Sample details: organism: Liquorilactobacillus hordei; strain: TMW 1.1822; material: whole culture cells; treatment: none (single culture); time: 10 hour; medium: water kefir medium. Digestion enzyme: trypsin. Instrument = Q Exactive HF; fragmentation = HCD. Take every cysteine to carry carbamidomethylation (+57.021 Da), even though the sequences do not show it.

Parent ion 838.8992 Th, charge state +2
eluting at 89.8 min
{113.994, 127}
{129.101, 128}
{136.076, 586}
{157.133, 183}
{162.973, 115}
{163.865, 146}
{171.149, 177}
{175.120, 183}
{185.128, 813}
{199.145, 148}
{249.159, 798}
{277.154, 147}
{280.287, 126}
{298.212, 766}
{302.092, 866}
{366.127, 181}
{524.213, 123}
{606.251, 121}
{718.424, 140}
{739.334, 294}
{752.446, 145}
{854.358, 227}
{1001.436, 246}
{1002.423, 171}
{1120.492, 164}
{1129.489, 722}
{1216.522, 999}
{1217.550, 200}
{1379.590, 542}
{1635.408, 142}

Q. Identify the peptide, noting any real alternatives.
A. ALIYSGAFDSFSENR
Reliability: very strong

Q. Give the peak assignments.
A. imm(Y) at 136.076, a2+ at 157.133, y1+ at 175.120, b2+ at 185.128, int. IY-CO at 249.159, int. IY at 277.154, b3+ at 298.212, y6+ at 739.334, y7+ at 854.358, y8+ at 1001.436, y10+ at 1129.489, y11+ at 1216.522, y12+ at 1379.590

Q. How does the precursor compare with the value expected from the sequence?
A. The calculated m/z is 838.8994, so the error is -0.2 ppm.

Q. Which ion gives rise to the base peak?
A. m/z 1216.522 is labelled y11+, which refers to the last 11 residues (SGAFDSFSENR), charge 1+.